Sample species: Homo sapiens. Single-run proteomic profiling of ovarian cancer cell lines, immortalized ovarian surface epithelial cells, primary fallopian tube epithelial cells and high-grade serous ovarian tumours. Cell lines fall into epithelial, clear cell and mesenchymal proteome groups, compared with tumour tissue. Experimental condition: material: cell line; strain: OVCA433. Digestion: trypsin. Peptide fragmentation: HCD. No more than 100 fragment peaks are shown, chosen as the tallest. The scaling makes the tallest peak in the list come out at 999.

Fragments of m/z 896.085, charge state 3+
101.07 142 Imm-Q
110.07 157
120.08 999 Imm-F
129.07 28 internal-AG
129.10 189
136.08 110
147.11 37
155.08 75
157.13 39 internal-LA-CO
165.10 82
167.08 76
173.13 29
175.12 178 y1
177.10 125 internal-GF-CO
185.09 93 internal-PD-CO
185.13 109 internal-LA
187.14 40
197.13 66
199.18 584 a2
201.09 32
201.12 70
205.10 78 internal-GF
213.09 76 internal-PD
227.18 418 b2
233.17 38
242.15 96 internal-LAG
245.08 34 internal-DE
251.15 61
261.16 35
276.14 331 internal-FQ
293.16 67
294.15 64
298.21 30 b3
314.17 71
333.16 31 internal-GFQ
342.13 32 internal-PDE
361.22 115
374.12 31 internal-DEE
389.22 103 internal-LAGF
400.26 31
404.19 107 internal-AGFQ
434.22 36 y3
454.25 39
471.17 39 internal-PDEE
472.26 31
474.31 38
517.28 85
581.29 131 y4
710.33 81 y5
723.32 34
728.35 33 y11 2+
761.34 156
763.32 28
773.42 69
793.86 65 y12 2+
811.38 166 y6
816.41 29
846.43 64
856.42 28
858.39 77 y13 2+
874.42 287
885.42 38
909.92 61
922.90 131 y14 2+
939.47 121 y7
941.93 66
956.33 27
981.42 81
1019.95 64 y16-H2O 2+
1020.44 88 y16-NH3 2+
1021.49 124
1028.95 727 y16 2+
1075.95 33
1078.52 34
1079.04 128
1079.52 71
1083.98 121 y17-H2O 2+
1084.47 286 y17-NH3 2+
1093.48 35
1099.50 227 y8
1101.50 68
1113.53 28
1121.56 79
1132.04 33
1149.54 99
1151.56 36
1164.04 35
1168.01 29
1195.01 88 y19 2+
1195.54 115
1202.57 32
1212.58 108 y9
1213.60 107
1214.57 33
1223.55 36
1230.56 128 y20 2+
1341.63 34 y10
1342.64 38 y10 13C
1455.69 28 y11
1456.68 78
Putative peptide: ILAGFQPDEEMNEIC(cam)KTEFQMR 99%
PTMs: carbamidomethylation on C15
Monoisotopic mass: 2685.2237 Da
Bonds covered: 16 of 21
Species: Homo sapiens